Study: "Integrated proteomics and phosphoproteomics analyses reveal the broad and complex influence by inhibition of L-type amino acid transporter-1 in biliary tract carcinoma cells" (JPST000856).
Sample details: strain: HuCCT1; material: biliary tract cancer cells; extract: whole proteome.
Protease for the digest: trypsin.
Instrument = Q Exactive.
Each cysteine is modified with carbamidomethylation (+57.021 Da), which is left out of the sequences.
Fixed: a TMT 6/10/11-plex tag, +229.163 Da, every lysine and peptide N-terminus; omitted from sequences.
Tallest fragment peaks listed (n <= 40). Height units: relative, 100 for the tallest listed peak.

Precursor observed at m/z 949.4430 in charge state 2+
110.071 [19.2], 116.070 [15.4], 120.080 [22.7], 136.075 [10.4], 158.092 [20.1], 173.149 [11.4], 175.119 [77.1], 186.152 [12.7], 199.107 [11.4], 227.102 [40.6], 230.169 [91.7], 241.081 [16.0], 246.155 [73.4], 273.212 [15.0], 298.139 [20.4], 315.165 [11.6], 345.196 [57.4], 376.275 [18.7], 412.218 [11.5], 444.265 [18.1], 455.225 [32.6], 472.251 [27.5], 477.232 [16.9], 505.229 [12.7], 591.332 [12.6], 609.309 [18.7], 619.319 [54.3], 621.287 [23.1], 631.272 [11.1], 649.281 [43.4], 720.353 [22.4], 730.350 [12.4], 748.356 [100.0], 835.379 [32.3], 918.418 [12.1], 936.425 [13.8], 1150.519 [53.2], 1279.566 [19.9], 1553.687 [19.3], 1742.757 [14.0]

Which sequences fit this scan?
- DCGSVSTVDEFPEAR, 99%

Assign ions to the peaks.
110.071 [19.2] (unassigned), 116.070 [15.4] (unassigned), 120.080 [22.7] (Imm-F), 136.075 [10.4] (unassigned), 158.092 [20.1] (y1-NH3), 173.149 [11.4] (unassigned), 175.119 [77.1] (y1), 186.152 [12.7] (unassigned), 199.107 [11.4] (internal PE-CO), 227.102 [40.6] (internal PE), 230.169 [91.7] (cleaved tag), 241.081 [16.0] (unassigned), 246.155 [73.4] (y2), 273.212 [15.0] (unassigned), 298.139 [20.4] (internal PEA), 315.165 [11.6] (unassigned), 345.196 [57.4] (b1), 376.275 [18.7] (unassigned), 412.218 [11.5] (unassigned), 444.265 [18.1] (unassigned), 455.225 [32.6] (y4-NH3), 472.251 [27.5] (y4), 477.232 [16.9] (a2), 505.229 [12.7] (b2), 591.332 [12.6] (unassigned), 609.309 [18.7] (unassigned), 619.319 [54.3] (y5), 621.287 [23.1] (a4), 631.272 [11.1] (b4-H2O), 649.281 [43.4] (b4), 720.353 [22.4] (a5), 730.350 [12.4] (unassigned), 748.356 [100.0] (b5), 835.379 [32.3] (b6), 918.418 [12.1] (b7-H2O), 936.425 [13.8] (b7), 1150.519 [53.2] (b9), 1279.566 [19.9] (b10), 1553.687 [19.3] (y14), 1742.757 [14.0] (unassigned)

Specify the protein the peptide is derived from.
OTU domain-containing protein 4 (OTUD4, Q01804), residues 902 to 916.